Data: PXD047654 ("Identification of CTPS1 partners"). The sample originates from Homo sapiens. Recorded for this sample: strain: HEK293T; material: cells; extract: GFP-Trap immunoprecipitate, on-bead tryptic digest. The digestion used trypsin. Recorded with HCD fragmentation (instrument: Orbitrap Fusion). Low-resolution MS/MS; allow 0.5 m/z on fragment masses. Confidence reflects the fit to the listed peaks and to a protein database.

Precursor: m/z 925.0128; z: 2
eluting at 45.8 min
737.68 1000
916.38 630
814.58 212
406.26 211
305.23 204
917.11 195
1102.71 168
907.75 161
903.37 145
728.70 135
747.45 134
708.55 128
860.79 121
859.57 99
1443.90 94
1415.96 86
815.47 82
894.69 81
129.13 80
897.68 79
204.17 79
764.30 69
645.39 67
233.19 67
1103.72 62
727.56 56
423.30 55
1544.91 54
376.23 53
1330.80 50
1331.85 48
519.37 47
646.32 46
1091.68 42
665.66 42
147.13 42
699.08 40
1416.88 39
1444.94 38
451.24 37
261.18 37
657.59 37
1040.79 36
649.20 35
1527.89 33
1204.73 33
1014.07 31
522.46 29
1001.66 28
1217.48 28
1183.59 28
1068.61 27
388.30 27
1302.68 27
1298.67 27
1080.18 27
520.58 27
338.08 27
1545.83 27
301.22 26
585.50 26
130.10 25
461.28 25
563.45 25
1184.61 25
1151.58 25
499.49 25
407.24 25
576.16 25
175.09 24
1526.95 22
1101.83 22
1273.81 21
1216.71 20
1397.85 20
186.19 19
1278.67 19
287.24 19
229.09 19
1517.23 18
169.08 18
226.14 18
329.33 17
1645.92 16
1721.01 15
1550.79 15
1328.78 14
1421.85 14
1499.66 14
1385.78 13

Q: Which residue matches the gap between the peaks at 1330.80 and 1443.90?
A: The separation is 113.10, consistent with leucine or isoleucine (L/I) at residue mass 113.08.

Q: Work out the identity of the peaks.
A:
* 147.13 = y1 +K
* 204.17 = y2 +G
* 305.23 = y3 +T
* 406.26 = y4 +T
* 519.37 = y5 +L
* 747.45 = y7 +NN
* 1091.68 = y10 +TKD
* 1204.73 = y11 +L
* 737.68 = y13++ +IR
* 261.18 = b2 +FL
* 376.23 = b3 +D
* 645.39 = b5 +IR
* 859.57 = b7 +LT
* 1102.71 = b9 +KD
* 1216.71 = b10 +N
* 1330.80 = b11 +N
* 1443.90 = b12 +L
* 1544.91 = b13 +T
* 1645.92 = b14 +T
* 129.13 = y1-H2O
* 186.19 = y2-H2O
* 287.24 = y3-H2O
* 388.30 = y4-H2O
* 728.70 = y13-H2O++
* 1526.95 = b13-H2O
* 1527.89 = b13-NH3
* 814.58 = b14-H2O++
* 233.19 = a2
* 461.28 = a4
* 916.38 = p-H2O++
* 407.24 = y4 iso1
* 1103.72 = b9 iso1
* 1331.85 = b11 iso1
* 1444.94 = b12 iso1
* 1545.83 = b13 iso1

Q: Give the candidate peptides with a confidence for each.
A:
  FLDIRLTKDNNLTTGK (prob. 0.99)

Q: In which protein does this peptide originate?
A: CTP synthase 1 (CTPS1, P17812), residues 77 to 92.